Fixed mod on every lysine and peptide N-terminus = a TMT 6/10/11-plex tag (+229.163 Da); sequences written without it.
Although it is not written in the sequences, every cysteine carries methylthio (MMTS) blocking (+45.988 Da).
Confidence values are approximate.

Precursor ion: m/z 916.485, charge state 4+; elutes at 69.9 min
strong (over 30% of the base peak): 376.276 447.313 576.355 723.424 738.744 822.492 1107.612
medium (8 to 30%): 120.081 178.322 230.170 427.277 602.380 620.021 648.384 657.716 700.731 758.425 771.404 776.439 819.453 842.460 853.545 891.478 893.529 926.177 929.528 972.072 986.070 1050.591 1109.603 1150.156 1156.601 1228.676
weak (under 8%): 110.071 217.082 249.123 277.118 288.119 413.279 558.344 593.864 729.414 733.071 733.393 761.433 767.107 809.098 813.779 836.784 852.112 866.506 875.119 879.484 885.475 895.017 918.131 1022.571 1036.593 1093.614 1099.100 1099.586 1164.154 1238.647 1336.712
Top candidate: ARVPTVPPRPGSSLSGS[Phospho]IENLESEAVFEAK [fairly confident, 95%]
Formula: C152[13C]8H263N40[15N]2O53P
Monoisotopic mass: 3661.9122 Da
Explained intensity: 67%
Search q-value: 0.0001
From protein: Striated muscle-specific serine/threonine-protein kinase (Speg, Q62407)
Residues: 2311-2340
Order taken from the database: A1-V6, P7-R9, P10-S15, S17-E19
Identified fragments: 120.08 -> imm F | 217.08 -> internal ES | 230.17 -> whole tag | 249.12 -> internal FE-CO | 277.12 -> internal FE | 288.12 -> internal SEA | 376.28 -> y1 | 427.28 -> b6++ | 447.31 -> y2 | 558.34 -> y3-H2O | 576.36 -> y3 | 593.86 -> b9-NH3++ | 602.38 -> b9++ | 648.38 -> internal PTVPPR | 723.42 -> y4 | 733.39 -> y11++ | 771.40 -> b20+++ | 809.10 -> b21+++ | 822.49 -> y5 | 852.11 -> b22+++ | 853.55 -> b6 | 866.51 -> b15++ | 893.53 -> y6 | 895.02 -> b16++ | 929.53 -> b17-H3PO4++ | 986.07 -> b18-H3PO4++ | 1022.57 -> y7 | 1050.59 -> b19-H3PO4++ | 1099.59 -> b19++ | 1107.61 -> b20-H3PO4++ | 1109.60 -> y8 | 1156.60 -> b20++ | 1164.15 -> b21-H3PO4++ | 1228.68 -> b22-H3PO4++ | 1238.65 -> y9 | 1336.71 -> b24-H3PO4++

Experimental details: Sample species: Mus musculus. Sample conditions: strain: C57BL/6J; material: quadriceps muscle; extract: TiO2 phosphopeptide enrichment (acetyl-lysine flow-through); sex: male; mixed groups: young, aged, aged + Corylin, pooled reference. The proteins were cleaved with trypsin. Acquired on Orbitrap Fusion Lumos.